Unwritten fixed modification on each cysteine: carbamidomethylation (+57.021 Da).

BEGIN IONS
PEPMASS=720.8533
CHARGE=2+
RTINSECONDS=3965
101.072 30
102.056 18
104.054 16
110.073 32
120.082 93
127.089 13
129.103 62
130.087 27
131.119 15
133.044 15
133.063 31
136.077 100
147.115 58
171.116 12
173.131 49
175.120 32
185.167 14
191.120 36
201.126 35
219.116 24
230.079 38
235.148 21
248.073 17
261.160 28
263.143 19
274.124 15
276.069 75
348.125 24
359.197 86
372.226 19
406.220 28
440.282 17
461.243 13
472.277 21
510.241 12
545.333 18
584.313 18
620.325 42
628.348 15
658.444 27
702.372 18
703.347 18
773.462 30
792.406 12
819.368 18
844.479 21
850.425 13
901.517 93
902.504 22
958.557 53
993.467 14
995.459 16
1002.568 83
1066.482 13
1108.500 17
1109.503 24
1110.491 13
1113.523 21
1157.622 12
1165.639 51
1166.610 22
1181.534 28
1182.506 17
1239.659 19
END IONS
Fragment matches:
- y1 +R, 175.120
- y5, 545.333
- y7 +DL, 773.462
- y8 +A, 844.479
- y9 +G, 901.517
- y10 +T, 1002.568
- y11 +Y, 1165.639
- b2 +DC, 276.069
- a2, 248.073
- C(cam) immonium, 133.044
- Y immonium, 136.077
Best match: DCYTGADLSALVR, 0.99
PTMs: only the fixed ones; Chemical formula: C60H97N17O22S; Theoretical neutral mass: 1439.6715 Da; Explained intensity: 28%; Backbone bonds with an ion: 7 of 12; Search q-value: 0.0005; Protein: Nuclear valosin-containing protein-like (NVL, O15381); Location: 786-798; Organism: Homo sapiens; Precursor neutral mass: 1439.692 Da; Specificity: one end was not made by the enzyme; Stretches of unproven order: D1-C2, D7-L8, S9-V12

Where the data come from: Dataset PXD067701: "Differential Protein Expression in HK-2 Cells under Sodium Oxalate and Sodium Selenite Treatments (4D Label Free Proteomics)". The sample under study is from Homo sapiens. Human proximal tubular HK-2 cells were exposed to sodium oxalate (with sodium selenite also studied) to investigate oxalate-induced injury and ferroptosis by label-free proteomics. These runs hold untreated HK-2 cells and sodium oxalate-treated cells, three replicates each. Experimental condition: strain: HK-2; material: cells. Enzyme: trypsin. For these measurements the instrument was Q Exactive and fragmentation was done by HCD.